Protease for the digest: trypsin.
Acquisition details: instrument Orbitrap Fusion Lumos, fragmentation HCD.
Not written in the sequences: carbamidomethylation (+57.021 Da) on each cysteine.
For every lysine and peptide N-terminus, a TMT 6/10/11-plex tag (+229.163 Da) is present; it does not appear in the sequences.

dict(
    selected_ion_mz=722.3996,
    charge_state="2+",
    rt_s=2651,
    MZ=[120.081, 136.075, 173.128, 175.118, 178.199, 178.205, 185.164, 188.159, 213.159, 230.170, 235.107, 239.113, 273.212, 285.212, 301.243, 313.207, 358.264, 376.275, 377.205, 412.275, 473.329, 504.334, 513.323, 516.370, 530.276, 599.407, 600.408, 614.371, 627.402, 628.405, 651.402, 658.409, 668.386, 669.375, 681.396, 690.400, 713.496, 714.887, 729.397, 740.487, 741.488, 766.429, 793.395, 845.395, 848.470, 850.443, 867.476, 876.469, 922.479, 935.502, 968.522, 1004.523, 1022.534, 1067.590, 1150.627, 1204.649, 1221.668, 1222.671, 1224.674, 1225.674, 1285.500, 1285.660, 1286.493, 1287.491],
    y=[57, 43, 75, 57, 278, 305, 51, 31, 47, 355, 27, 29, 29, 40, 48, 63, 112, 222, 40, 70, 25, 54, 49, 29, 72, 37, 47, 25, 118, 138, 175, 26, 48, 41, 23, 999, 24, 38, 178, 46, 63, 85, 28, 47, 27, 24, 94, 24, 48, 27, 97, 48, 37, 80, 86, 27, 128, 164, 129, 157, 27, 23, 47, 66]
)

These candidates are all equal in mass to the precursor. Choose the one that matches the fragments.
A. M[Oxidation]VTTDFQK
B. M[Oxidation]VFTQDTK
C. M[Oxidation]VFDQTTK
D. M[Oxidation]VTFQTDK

Result: A, M[Oxidation]VTTDFQK. The b and y ion matches total 9 for A, 4 for B, 4 for C and 5 for D.

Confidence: 99%
Assignments: imm. F 120.08 | tag ion 230.17 | y1-H2O 358.26 | y1 376.28 | b1 377.21 | b2-CH4SO 412.28 | y2 504.33 | b3-CH4SO 513.32 | b4-CH4SO 614.37 | y3 651.40 | prec-CH4SO 2+ 690.40 | b5-CH4SO 729.40 | y4 766.43 | b5 793.40 | y5-NH3 850.44 | y5 867.48 | b6-CH4SO 876.47 | y6 968.52 | b7-CH4SO 1004.52 | y7 1067.59